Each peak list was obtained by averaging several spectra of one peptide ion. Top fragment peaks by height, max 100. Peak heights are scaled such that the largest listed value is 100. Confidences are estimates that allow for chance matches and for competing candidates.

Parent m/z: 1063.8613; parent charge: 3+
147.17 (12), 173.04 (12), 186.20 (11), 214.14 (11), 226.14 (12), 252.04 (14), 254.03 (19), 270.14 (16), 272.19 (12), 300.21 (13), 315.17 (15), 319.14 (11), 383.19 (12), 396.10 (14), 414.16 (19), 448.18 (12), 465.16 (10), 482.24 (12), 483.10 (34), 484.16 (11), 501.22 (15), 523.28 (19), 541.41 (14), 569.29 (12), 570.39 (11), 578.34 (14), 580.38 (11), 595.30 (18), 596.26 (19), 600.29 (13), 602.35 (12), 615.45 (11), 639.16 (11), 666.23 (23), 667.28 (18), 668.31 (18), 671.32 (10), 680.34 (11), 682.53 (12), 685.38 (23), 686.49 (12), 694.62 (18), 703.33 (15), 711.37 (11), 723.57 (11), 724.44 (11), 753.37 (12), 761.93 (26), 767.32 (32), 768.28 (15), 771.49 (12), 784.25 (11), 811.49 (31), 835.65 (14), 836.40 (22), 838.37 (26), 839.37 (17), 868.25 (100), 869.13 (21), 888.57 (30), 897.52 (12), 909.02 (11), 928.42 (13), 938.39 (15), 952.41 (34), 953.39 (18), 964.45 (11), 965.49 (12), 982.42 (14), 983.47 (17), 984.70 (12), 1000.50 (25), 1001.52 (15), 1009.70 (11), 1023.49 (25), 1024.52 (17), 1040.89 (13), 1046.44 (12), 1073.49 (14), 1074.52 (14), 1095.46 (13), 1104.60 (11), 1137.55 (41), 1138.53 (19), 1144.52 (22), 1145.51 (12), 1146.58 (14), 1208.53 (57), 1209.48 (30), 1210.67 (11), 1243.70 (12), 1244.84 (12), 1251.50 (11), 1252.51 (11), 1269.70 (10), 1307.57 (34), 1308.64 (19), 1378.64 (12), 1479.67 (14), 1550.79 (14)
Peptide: EAVNSLAGNGSPATLGTVATAVANANATAM[Oxidation]EATK
Probability: 99%
Modifications: oxidation on M30 | Monoisotopic mass: 3188.5619 Da | Matched intensity: 44% | Order not shown by the fragments: E1-V3, L6-A7, G8-S11, P12-V18, A32-T33
Explained peaks: 1208.53 [y12], 1137.55 [y11], 952.41 [y9], 1307.57 [y13], 483.10 [b5-H2O], 767.32 [y7], 811.49 [b18-H2O 2+], 1209.48 [y12 M+1], 838.37 [y8], 1000.50 [b11], 1023.49 [y10], 666.23 [y6], 685.38 [b7], 1308.64 [y13 M+1], 596.26 [b6-H2O], 414.16 [b4], 1138.53 [y11 M+1], 595.30 [y5], 953.39 [y9 M+1], 1024.52 [y10 M+1], 768.28 [y7 M+1], 501.22 [b5], 1001.52 [b11 M+1], 1550.79 [y16], 982.42 [b11-H2O or b22-H2O 2+], 1479.67 [y15], 300.21 [b3], 1095.46 [y23 2+], 1378.64 [y14], 147.17 [y1], 686.49 [b7 M+1], 272.19 [a3], 448.18 [y4], 569.29 [y11 2+], 173.04 [a2], 319.14 [y3]

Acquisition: Sample origin: Zea mays. Precursor fragmentation: HCD. Fragment tolerance: 0.5 m/z.